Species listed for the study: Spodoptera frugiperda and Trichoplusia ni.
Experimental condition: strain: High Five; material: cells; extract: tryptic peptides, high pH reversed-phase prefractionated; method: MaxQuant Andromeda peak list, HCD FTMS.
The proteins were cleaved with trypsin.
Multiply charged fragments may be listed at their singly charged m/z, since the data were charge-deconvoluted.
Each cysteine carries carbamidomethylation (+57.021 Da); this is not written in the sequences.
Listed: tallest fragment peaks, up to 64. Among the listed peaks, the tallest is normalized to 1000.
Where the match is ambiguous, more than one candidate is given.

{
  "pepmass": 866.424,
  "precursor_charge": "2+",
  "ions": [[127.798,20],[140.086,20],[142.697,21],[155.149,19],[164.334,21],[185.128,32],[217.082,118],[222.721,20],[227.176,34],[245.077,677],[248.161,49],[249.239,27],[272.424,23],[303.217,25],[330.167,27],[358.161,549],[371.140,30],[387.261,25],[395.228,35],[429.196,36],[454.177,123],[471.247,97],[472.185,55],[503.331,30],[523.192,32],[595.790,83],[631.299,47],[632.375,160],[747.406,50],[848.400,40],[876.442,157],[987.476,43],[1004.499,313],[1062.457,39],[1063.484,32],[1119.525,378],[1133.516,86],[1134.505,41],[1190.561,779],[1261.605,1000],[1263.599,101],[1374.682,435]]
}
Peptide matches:
1. DEILAADQEDESLRK: 99%
Mods: none
Chemical formula: C71H118N20O30
Calculated mass: 1730.8323 Da
Peptide ends: one end was not made by the enzyme
Interpreted peaks: 303.217 y(2), 503.331 y(4), 632.375 y(5), 747.406 y(6), 876.442 y(7), 1004.499 y(8), 1119.525 y(9), 1190.561 y(10), 595.790 y(10)²⁺, 1261.605 y(11), 631.299 y(11)²⁺, 1374.682 y(12), 245.077 b(2), 358.161 b(3), 471.247 b(4), 987.476 y(8)-NH3, 217.082 a(2), 330.167 a(3), 185.128 int. LA, 227.176 int. IL